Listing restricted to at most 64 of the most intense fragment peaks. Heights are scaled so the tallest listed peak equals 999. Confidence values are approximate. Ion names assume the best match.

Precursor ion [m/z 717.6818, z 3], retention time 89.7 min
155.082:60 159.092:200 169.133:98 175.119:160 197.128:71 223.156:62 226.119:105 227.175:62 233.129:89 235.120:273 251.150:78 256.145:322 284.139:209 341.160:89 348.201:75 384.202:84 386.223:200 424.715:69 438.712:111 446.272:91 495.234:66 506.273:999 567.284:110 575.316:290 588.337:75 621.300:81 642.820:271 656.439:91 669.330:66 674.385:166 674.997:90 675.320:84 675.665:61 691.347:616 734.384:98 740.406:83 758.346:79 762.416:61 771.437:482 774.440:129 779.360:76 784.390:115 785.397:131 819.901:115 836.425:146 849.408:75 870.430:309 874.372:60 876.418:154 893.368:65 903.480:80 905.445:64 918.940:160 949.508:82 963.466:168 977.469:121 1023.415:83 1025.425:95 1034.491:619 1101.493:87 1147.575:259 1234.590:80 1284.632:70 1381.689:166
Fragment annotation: 155.082 is int GP; 159.092 is imm W; 175.119 is y1; 223.156 is int HI-CO; 226.119 is b3; 235.120 is int PH; 251.150 is int HI; 256.145 is int PW-CO; 284.139 is int PW; 341.160 is int GPW; 348.201 is int PHI; 495.234 is b5-H2O; 506.273 is y4; 621.300 is y5; 642.820 is y12^2+; 674.997 is y18^3+; 691.347 is y13^2+; 734.384 is y6; 784.390 is y14^2+; 819.901 is y15^2+; 849.408 is y7; 870.430 is y16^2+; 963.466 is y17^2+; 977.469 is y9; 1034.491 is y10; 1147.575 is y11; 1284.632 is y12; 1381.689 is y13
First choice: AGPWTAWPHIGGADIDPYAR
Estimated confidence: secure
Mods: none; Formula: C100H139N27O27; Monoisotopic mass: 2150.0334 Da; Precursor mass error: -4.6 ppm; Bonds covered: 15 of 19

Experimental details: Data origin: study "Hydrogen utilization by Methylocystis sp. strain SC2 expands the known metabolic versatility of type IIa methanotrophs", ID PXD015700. The sample is from Methylocystis hydrogenophila. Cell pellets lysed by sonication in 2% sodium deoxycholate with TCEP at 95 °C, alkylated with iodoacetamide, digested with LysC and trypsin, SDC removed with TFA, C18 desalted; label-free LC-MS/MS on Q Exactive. Sample conditions: strain: SC2; material: cells. Digested with trypsin. Acquisition instrument: Q Exactive.